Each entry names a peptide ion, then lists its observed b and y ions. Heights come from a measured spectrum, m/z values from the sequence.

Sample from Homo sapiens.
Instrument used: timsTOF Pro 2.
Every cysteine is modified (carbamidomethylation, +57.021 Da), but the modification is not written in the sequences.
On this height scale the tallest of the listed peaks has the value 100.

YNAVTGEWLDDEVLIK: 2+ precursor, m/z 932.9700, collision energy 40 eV
278.114	100	b2
349.151	14	b3
373.281	55	y3
448.219	65	b4
549.267	59	b5
716.419	54	y6
735.331	51	b7
831.446	24	y7
921.410	35	b8
944.530	67	y8
1130.609	78	y9
1259.652	75	y10
1316.673	21	y11
1393.591	53	b12
1417.721	69	y12

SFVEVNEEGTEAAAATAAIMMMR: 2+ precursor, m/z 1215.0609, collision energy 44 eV
568.240	72	y4
681.324	65	y5
805.373	62	b7
823.399	59	y7
934.415	48	b8
995.484	61	y9
1066.521	42	y10
1137.558	61	y11
1208.595	9	y12
1221.527	62	b11
1292.564	13	b12
1363.601	100	b13
1434.638	31	b14
1495.707	48	y15

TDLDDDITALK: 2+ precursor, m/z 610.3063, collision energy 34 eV
217.082	38	b2
331.234	27	y3
432.282	59	y4
445.193	34	b4
545.366	30	y5
560.220	82	b5
660.393	40	y6
775.420	59	y7
890.447	100	y8
1003.531	61	y9
1118.558	15	y10

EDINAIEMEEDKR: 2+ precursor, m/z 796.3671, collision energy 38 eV
418.241	68	y3
472.204	46	b4
543.241	94	b5
547.283	7	y4
656.325	40	b6
676.326	42	y5
785.368	55	b7
807.367	28	y6
936.409	100	y7
1045.451	33	b9
1049.493	30	y8
1120.530	49	y9
1234.573	16	y10
1289.520	15	b11

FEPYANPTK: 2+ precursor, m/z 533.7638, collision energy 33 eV
277.118	33	b2
345.213	54	y3
459.256	35	y4
530.293	42	y5
693.357	38	y6
790.409	100	y7
919.452	17	y8

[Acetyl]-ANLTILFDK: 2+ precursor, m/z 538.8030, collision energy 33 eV
262.140	53	y2
409.208	100	y3
442.230	55	b4
522.292	67	y4
849.508	40	y7

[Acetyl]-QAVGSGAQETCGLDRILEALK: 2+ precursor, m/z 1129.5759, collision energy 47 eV
260.197	84	y2
542.257	100	b6
613.294	54	b7
741.353	56	b8
1517.799	30	y13
1645.858	29	y14

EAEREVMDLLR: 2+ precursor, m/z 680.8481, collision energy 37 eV
288.203	100	y2
401.287	54	y3
615.273	76	b5
647.354	48	y5
746.423	79	y6
845.382	52	b7
875.466	25	y7
960.409	60	b8
1073.493	43	b9
1186.577	61	b10

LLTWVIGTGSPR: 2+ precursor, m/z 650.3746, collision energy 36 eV
227.175	17	b2
272.172	18	y2
328.223	23	b3
359.204	11	y3
416.225	30	y4
514.302	15	b4
517.273	15	y5
574.294	69	y6
613.371	18	b5
687.378	100	y7
786.447	32	y8
972.526	22	y9
1028.578	14	b10
1073.574	13	y10
1186.658	11	y11

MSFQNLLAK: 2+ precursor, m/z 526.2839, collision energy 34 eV
219.080	84	b2
331.234	77	y3
444.318	72	y4
558.361	92	y5
608.250	56	b5
686.420	78	y6
721.334	49	b6
833.488	57	y7
920.520	100	y8

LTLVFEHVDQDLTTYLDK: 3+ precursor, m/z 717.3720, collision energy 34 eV
262.140	51	y2
375.224	51	y3
427.292	31	b4
538.287	74	y4
639.335	58	y5
740.383	46	y6
788.878	17	y13²⁺
840.461	30	b7
853.467	48	y7
862.412	73	y14²⁺
911.947	59	y15²⁺
968.489	55	y16²⁺
968.494	45	y8
1019.012	100	y17²⁺
1211.579	30	y10
1297.642	85	b11
1447.706	8	y12

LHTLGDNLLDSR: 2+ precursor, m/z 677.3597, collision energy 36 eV
251.150	100	b2
262.151	49	y2
352.198	22	b3
465.282	17	b4
490.262	35	y4
637.330	57	b6
717.389	51	y6
832.416	46	y7
889.437	37	y8
977.541	34	b9
1002.521	22	y9
1103.569	37	y10